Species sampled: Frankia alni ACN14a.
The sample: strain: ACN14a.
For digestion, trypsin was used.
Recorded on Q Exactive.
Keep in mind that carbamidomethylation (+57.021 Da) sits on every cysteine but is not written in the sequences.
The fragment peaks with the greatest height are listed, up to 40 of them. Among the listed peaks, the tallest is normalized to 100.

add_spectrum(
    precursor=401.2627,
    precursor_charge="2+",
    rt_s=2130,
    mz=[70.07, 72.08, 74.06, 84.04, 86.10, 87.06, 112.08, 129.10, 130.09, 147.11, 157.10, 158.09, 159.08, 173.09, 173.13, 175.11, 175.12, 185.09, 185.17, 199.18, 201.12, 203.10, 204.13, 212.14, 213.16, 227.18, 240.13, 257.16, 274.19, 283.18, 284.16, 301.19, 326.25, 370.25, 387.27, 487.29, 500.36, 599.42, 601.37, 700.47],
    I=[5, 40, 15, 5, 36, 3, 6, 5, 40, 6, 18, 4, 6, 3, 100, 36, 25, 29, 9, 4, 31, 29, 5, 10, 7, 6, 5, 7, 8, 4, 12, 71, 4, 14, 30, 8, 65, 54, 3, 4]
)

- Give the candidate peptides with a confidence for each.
  TTVLLVR
ID confidence: 99%
Alternatives: nothing close

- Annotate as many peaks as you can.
  173.13,internal-TV-CO
500.36,y4
599.42,y5
72.08,immonium V
86.10,immonium L/I
175.11,a2
201.12,internal-TV
387.27,y3
185.09,b2-H2O
203.10,b2
175.12,y1
74.06,a1
370.25,y3-NH3
284.16,b3-H2O
185.17,internal-VL-CO
274.19,y2
257.16,y2-NH3
213.16,internal-VL
227.18,internal-LL
326.25,internal-VLL
199.18,internal-LL-CO
700.47,y6
158.09,y1-NH3